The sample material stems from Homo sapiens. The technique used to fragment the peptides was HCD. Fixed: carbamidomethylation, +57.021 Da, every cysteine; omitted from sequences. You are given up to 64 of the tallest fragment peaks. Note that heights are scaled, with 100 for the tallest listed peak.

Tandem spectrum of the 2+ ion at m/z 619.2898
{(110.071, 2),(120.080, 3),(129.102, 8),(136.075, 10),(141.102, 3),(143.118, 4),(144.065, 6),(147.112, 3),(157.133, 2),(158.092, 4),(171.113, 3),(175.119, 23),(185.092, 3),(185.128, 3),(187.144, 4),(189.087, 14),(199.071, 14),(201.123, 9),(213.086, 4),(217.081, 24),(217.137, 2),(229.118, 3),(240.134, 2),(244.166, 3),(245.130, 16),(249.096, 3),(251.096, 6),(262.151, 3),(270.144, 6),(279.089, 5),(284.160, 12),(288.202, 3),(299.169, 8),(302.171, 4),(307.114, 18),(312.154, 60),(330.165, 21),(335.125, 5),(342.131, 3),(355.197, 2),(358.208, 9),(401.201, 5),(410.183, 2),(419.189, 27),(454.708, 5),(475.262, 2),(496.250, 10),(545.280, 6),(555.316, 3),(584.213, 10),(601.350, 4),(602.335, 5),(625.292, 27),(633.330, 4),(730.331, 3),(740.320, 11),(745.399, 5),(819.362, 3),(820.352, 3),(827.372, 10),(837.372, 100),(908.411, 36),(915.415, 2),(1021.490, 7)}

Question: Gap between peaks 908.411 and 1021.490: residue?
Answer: The difference is 113.079, which corresponds to leucine or isoleucine (L/I), residue mass 113.084.

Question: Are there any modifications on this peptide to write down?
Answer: No reportable modification.

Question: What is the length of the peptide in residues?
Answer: Residues: 11.

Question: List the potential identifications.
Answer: {"DTIAPDESFSR": "99%"}

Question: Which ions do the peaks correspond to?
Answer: 120.080 is imm(F), 157.133 is int. IA-CO, 158.092 is y1-NH3, 175.119 is y1, 185.092 is int. PD-CO, 185.128 is int. IA, 189.087 is a2, 199.071 is b2-H2O, 213.086 is int. PD, 217.081 is b2, 262.151 is y2, 302.171 is a3, 312.154 is b3-H2O, 330.165 is b3, 342.131 is int. PDE, 401.201 is b4, 410.183 is y7-H2O^2, 419.189 is y7^2, 454.708 is y8^2, 496.250 is y4, 625.292 is y5, 740.320 is y6, 819.362 is y7-H2O, 820.352 is y7-NH3, 837.372 is y7, 908.411 is y8, 1021.490 is y9

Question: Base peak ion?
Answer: The signal at m/z 837.372 is annotated y7: the last 7 residues (PDESFSR), charge 1+.

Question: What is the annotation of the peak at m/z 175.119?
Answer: m/z 175.119 represents y1, namely the last residue (R), charge 1+.

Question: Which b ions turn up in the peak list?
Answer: b2, b3 and b4.

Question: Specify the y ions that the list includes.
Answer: y1, y2, y4, y5, y6, y7, y8 and y9.